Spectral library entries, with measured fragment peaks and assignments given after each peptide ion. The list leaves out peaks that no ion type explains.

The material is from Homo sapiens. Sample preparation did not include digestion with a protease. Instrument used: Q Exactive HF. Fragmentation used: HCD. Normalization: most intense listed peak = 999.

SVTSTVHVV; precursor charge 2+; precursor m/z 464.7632
159.114   999 "a(2)",
187.109   253 "b(2)",
72.082   229 "immonium V",
110.073   171 "immonium H",
354.217   127 "y(3)",
237.137   107 "internal VH",
742.416   75 "y(7)",
74.061   71 "immonium T",
290.137   56 "internal TST",
118.088   39 "y(1)",
641.367   36 "y(6)",
272.126   34 "internal TST-H2O",
425.217   29 "internal STVH",
338.185   28 "internal TVH",
189.088   28 "internal TS",
161.093   27 "internal TS-CO",
209.142   26 "internal VH-CO",
554.337   26 "y(5)",
347.682   26 "b(7)-H2O^2",
453.286   23 "y(4)"
Conf.: very high, 99%

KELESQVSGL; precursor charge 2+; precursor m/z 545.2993
86.098   999 "immonium L/I",
132.103   928 "y(1)",
189.125   911 "y(2)",
84.082   595 "immonium K-NH3",
276.158   321 "y(3)",
715.368   315 "b(6)",
145.062   285 "internal SG",
814.436   191 "b(7)",
216.100   165 "internal SQ",
84.046   154 "immonium E-H2O",
240.136   128 "b(2)-H2O",
500.275   122 "b(4)",
101.072   119 "immonium Q",
258.147   116 "b(2)",
171.114   99 "y(2)-H2O",
315.168   90 "internal SQV",
349.182   86 "b(6)-H2O^2",
187.109   83 "internal VS",
102.056   79 "immonium E",
901.473   74 "b(8)",
243.136   68 "internal EL",
786.438   67 "a(7)",
371.232   66 "b(3)",
697.359   61 "b(6)-H2O",
698.341   60 "b(6)-NH3",
587.312   58 "b(5)",
796.423   58 "b(7)-H2O",
117.067   56 "internal SG-CO"
Conf.: very high, 99%

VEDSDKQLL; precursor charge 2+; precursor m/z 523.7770
201.125   999 "a(2)",
86.098   795 "immonium L/I",
229.120   529 "b(2)",
132.103   342 "y(1)",
84.082   199 "immonium K-NH3",
802.363   182 "b(7)",
102.056   164 "immonium E",
818.431   164 "y(7)",
101.072   95 "immonium Q",
244.131   93 "internal DK",
446.191   89 "internal DSDK",
245.188   69 "y(2)",
784.353   68 "b(7)-H2O",
344.147   66 "b(3)",
674.305   59 "b(6)",
947.475   59 "y(8)",
84.046   58 "immonium E-H2O",
915.448   48 "b(8)",
459.223   47 "internal SDKQ",
501.343   46 "y(4)",
546.209   46 "b(5)",
703.402   45 "y(6)",
801.407   42 "y(7)-NH3",
370.247   36 "internal KQL",
331.164   35 "internal SDK",
242.152   35 "internal QL"
Conf.: very high, 99%

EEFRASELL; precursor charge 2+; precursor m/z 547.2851
86.098   999 "immonium L/I",
132.103   349 "y(1)",
849.381   309 "b(7)",
831.369   177 "b(7)-H2O",
102.056   118 "a(1)",
245.188   84 "y(2)",
120.082   80 "immonium F",
962.466   73 "b(8)",
821.383   67 "a(7)",
702.328   53 "b(6)-H2O",
231.100   49 "a(2)",
84.046   47 "immonium E-H2O",
944.453   44 "b(8)-H2O",
615.293   40 "b(5)-H2O",
835.476   40 "y(7)",
934.468   36 "a(8)",
544.255   33 "b(4)-H2O",
199.073   30 "internal SE-H2O",
241.084   29 "b(2)-H2O",
217.084   29 "internal SE",
720.339   26 "b(6)"
Conf.: very high, 99%